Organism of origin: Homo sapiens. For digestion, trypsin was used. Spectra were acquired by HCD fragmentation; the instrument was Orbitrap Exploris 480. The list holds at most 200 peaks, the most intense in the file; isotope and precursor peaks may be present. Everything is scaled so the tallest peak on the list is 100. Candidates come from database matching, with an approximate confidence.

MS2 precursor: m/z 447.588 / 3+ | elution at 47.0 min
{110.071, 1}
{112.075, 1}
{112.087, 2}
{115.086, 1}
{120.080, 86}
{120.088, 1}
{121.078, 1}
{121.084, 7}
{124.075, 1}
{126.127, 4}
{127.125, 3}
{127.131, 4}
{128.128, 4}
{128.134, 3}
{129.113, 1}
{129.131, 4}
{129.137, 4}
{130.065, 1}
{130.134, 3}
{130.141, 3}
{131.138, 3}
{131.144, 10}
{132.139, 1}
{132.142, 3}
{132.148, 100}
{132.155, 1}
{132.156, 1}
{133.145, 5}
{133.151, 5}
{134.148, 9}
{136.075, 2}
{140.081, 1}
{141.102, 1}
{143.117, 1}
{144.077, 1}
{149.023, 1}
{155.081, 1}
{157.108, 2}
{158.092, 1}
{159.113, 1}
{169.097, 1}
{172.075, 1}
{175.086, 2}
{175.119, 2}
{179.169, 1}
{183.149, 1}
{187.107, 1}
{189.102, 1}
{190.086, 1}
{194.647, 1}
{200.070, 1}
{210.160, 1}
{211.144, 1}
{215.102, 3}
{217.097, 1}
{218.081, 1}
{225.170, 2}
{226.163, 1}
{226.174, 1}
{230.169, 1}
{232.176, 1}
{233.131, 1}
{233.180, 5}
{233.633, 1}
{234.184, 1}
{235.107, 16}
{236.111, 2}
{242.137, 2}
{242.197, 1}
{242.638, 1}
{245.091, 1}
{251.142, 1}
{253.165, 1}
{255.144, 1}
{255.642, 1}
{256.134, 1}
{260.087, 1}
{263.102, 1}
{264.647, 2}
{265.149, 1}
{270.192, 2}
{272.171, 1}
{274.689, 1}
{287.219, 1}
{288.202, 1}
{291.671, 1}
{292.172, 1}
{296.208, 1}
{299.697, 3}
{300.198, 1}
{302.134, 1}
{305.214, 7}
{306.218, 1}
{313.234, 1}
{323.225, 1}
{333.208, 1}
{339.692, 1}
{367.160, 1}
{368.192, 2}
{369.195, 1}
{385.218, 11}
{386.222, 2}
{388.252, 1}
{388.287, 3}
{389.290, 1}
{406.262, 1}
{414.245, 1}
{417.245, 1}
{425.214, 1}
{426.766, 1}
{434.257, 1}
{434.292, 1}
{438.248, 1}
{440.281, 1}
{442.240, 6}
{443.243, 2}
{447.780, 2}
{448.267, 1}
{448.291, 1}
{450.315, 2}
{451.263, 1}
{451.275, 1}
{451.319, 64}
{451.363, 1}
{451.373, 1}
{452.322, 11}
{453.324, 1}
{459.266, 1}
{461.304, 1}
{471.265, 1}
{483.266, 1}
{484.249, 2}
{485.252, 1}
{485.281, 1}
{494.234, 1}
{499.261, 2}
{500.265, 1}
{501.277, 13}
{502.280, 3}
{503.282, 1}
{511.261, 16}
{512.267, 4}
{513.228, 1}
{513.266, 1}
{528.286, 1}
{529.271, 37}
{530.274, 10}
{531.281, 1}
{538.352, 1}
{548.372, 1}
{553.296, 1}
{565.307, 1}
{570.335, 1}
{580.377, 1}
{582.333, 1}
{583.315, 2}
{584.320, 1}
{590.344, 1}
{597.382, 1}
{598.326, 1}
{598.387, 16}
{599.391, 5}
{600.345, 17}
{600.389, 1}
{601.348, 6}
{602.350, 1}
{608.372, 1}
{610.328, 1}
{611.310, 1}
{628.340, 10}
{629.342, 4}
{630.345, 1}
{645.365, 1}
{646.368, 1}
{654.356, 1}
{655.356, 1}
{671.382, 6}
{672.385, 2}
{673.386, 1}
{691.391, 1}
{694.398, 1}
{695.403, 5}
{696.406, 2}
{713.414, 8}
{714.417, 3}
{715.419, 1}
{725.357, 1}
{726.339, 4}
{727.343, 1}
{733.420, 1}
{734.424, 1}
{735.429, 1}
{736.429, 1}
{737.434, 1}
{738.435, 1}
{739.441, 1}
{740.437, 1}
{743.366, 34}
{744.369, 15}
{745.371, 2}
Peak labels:
y1 +K[+304.2071]: 451.319
y1++: 226.163
y2 +F: 598.387
y2++: 299.697
y3 +D: 713.414
b2 +RL: 270.192
b3 +D: 385.218
b4 +G: 442.240
b5 +S: 529.271
b6 +V: 628.340
b7 +D: 743.366
y1-NH3: 434.292
y2-H2O: 580.377
y3-H2O: 695.403
b2-NH3: 253.165
b3-NH3: 368.192
b4-NH3: 425.214
b5-H2O: 511.261
b5-H2O++: 256.134
b6-H2O: 610.328
b6-NH3: 611.310
b7-H2O: 725.357
b7-NH3: 726.339
a2: 242.197
a4: 414.245
a5: 501.277
a6: 600.345
int. SV-CO: 159.113
int. SV-H2O: 169.097
int. SV: 187.107
int. VD: 215.102
int. DF-CO: 235.107
int. DGS: 260.087
int. DF: 263.102
int. SVD: 302.134
imm. R-NH3: 112.087
imm. F: 120.080
imm. R: 129.113
cleaved tag: 305.214
reporter: 126.127
reporter: 127.125
reporter: 127.131
reporter: 128.128
reporter: 128.134
reporter: 129.131
reporter: 129.137
reporter: 130.134
reporter: 130.141
reporter: 131.138
reporter: 131.144
reporter: 132.139
reporter: 132.142
reporter: 132.148
reporter: 132.155
reporter: 133.145
reporter: 133.151
reporter: 134.148
imm. F iso1: 121.084
int. DF-CO iso1: 236.111
y2++ iso1: 300.198
cleaved tag iso1: 306.218
b3-NH3 iso1: 369.195
b3 iso1: 386.222
b4 iso1: 443.243
y1 iso1: 452.322
y1 iso2: 453.324
a5 iso1: 502.280
a5 iso2: 503.282
b5-H2O iso1: 512.267
b5-H2O iso2: 513.266
b5 iso1: 530.274
b5 iso2: 531.281
y2 iso1: 599.391
y2 iso2: 600.389
a6 iso1: 601.348
a6 iso2: 602.350
b6 iso1: 629.342
b6 iso2: 630.345
y3-H2O iso1: 696.406
y3 iso1: 714.417
y3 iso2: 715.419
b7-NH3 iso1: 727.343
b7 iso1: 744.369
b7 iso2: 745.371
Interpretation: RLDGSVDFK[+304.2071] (confidence 0.99)
Molecular formula: C53[13C]7H98N14[15N]2O18
Calculated monoisotopic mass: 1339.7421 Da
Explained intensity: 86%
Bonds covered: 7 of 8
Protein's organism: Homo sapiens
Neutral mass: 1339.742 Da